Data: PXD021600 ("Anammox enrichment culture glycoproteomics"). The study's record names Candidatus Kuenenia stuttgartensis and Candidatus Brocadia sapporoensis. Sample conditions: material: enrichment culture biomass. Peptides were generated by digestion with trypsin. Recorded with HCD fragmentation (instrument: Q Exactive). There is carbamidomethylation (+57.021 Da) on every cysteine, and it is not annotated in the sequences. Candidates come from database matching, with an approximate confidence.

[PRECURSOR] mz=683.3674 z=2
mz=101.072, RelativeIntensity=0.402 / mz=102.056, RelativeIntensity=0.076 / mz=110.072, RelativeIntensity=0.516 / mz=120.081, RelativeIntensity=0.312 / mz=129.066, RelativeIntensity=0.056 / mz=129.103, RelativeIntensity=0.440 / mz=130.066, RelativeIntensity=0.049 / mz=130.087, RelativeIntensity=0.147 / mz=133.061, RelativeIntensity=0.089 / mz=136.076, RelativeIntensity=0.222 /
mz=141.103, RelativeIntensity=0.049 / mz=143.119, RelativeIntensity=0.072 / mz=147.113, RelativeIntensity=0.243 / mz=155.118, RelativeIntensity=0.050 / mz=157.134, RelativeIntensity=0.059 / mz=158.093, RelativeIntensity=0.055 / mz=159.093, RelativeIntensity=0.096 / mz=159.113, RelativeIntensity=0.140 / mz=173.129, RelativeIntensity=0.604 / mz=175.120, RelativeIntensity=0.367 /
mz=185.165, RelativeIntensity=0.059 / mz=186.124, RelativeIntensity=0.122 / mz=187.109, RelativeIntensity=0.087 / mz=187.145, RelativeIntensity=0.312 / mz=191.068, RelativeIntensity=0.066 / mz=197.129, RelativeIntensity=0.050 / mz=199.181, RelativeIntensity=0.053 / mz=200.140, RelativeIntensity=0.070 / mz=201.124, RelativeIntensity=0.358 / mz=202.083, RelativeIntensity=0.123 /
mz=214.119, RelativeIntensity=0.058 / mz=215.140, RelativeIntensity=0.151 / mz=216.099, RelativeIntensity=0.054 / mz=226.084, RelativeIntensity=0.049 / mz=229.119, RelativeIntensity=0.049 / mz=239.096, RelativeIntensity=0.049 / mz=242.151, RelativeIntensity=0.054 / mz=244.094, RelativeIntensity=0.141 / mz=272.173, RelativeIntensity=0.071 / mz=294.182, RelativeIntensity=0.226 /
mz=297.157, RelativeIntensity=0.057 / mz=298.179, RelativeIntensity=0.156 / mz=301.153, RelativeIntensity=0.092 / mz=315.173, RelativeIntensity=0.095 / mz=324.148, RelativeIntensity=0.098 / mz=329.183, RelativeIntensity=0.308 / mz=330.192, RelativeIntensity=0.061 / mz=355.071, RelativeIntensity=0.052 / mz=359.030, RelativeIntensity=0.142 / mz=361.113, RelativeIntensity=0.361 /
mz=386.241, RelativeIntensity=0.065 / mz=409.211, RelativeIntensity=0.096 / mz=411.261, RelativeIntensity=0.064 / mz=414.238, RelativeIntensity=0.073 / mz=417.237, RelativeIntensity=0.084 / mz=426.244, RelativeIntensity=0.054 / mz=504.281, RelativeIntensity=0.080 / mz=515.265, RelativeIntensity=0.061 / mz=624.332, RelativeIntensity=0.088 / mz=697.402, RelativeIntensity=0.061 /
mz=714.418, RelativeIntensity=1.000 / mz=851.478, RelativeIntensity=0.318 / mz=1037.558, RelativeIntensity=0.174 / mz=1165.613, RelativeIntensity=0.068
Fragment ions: 175.120 [y1] | 504.281 [y4] | 714.418 [y6] | 851.478 [y7] | 426.244 [y7²⁺] | 1037.558 [y8] | 1165.613 [y9] | 201.124 [b2] | 329.183 [b3] | 515.265 [b4] | 158.093 [y1-NH3] | 173.129 [a2] | 242.151 [int(IQ)] | 298.179 [int(PLS)] | 324.148 [int(WH)] | 411.261 [int(PLSL)] | 101.072 [immonium Q] | 102.056 [immonium E] | 110.072 [immonium H] | 159.093 [immonium W]
Best match: SIQWHPLSLER
Chance of being right: 0.99
Could also be: none close
Modified residues: none
Elemental formula: C62H96N18O17
Cleavages seen: 6 of 10
Protein's organism: Kuenenia stuttgartiensis
Measured neutral mass: 1364.720 Da